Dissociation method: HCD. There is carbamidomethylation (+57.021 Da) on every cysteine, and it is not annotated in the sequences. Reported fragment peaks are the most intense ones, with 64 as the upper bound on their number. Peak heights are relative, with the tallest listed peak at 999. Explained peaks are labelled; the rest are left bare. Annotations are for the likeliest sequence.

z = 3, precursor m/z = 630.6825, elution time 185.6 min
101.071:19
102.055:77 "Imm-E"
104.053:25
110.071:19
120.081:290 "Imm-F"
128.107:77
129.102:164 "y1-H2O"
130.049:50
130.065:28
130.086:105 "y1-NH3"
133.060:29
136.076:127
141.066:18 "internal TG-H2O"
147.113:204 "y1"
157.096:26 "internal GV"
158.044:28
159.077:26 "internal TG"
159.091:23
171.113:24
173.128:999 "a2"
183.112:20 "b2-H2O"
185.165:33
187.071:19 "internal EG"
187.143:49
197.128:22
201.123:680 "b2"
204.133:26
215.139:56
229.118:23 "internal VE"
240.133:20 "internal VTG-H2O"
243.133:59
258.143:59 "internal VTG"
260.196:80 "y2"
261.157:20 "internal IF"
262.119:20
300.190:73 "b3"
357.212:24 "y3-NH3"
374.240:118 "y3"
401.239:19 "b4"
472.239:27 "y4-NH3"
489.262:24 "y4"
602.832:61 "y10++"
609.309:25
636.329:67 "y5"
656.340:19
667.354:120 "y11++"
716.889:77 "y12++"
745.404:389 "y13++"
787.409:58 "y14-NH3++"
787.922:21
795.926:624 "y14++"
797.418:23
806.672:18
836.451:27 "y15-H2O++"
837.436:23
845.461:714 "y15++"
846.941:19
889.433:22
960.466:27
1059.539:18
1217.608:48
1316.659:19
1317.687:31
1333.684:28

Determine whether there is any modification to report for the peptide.
No, none to report.

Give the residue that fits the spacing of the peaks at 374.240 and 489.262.
It works out to 115.022, which fits aspartate (D) (residue mass 115.027).

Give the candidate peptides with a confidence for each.
SIVTGVEEGRLIFDNLK, 99%